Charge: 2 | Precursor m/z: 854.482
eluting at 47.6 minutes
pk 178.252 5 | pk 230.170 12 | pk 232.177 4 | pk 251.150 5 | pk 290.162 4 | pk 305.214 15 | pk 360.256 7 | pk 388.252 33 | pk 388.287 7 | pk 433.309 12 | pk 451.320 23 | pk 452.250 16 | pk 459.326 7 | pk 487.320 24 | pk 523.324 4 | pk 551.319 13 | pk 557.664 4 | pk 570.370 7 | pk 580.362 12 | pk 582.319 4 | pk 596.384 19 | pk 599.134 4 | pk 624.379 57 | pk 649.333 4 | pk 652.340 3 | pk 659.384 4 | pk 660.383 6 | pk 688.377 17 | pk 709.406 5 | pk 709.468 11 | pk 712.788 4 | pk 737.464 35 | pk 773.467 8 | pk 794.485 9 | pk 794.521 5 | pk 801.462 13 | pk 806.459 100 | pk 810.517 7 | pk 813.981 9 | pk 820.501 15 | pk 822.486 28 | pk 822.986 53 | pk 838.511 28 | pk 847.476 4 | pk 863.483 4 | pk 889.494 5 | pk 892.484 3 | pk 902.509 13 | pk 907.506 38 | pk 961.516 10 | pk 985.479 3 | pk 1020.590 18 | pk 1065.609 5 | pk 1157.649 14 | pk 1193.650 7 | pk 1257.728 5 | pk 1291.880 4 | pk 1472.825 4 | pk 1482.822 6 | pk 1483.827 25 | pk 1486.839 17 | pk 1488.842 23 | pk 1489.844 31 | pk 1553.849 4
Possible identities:
1. [TMTpro]-M[Oxidation]VHLTPEEK[TMTpro] (99%)
Explained intensity: 62%; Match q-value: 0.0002; Precursor neutral mass: 1706.949 Da
Peak identities:
  305.214 whole tag
  433.309 y1-H2O
  451.320 y1
  452.250 b1
  487.320 b2-CH4SO
  523.324 a2
  551.319 b2
  580.362 y2
  624.379 b3-CH4SO
  660.383 a3
  688.377 b3
  709.406 y3
  737.464 b4-CH4SO
  773.467 a4
  801.462 b4
  806.459 y4
  822.486 precursor-CH4SO²⁺
  822.986 precursor-CH4SO²⁺ iso1
  838.511 b5-CH4SO
  889.494 y5-H2O
  902.509 b5
  907.506 y5
  1020.590 y6
  1157.649 y7
  1193.650 b8-CH4SO

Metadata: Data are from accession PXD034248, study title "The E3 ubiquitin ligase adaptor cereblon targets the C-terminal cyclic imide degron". The sample material stems from Homo sapiens. Proteolysis was carried out with trypsin. Dissociation method: HCD.